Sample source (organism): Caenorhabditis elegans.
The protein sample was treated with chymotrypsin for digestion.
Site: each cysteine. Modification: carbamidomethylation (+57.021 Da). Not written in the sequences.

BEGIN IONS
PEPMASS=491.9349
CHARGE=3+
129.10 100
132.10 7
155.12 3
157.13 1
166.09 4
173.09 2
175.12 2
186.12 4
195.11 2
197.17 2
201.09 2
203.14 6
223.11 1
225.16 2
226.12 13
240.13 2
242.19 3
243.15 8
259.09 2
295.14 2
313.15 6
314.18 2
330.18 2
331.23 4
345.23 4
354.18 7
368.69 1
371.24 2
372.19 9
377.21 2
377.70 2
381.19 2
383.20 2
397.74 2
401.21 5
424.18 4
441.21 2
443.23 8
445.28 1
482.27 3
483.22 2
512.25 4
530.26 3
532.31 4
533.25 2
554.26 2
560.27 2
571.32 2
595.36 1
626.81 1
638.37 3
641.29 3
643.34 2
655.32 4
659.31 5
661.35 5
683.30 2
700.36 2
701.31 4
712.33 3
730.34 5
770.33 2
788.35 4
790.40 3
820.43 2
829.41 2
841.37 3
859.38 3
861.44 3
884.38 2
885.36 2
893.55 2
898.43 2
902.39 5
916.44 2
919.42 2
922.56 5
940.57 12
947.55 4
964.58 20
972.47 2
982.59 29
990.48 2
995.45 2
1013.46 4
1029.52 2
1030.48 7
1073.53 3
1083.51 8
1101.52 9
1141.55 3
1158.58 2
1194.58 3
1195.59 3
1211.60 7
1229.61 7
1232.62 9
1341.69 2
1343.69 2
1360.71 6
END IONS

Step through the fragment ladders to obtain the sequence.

In neutral form, the 3+ precursor at m/z 491.9349 has a mass of 1472.783 Da.

y ladder, read from the C-terminal end, beginning with water plus a proton (19.018):
y1 132.10: +113.08 = L/I
y2 203.14: +71.04 = A
y3 331.23: +128.09 = K
y4 445.28: +114.05 = N
y5 532.31: +87.03 = S
y6 661.35: +129.04 = E
y7 790.40: +129.05 = E
y8 861.44: +71.04 = A
y9 990.48: +129.04 = E
y ion 1232.62: +242.14 = a mass that would fit E + L/I, or K + N
y ion 1360.71: +128.09 = K
Last y -> MH+ (whole peptide): 113.08 = L/I

From the N-terminus, the b series, with one proton (1.007) as its origin:
b2 242.19: +241.18 = a mass that would fit K + L/I
b ion 1029.52: +787.33 = an open gap

From these steps alone: LK<242.14>EAEESNKAL. Each L may be isoleucine.

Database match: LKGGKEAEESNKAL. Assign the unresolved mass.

- GGK: calculated 242.138, observed 242.14
Its calculated mass is 1472.783 Da, and the precursor gives 1472.783.

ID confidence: 99%
Ions assigned: 132.10 (y(1) +L), 203.14 (y(2) +A), 331.23 (y(3) +K), 445.28 (y(4) +N), 532.31 (y(5) +S), 661.35 (y(6) +E), 790.40 (y(7) +E), 861.44 (y(8) +A), 990.48 (y(9) +E), 1232.62 (y(12) +GGK), 1360.71 (y(13) +K), 242.19 (b(2) +LK), 1029.52 (b(10)), 643.34 (y(6)-H2O), 972.47 (y(9)-H2O), 1343.69 (y(13)-NH3), 225.16 (b(2)-NH3), 595.36 (b(6)-H2O)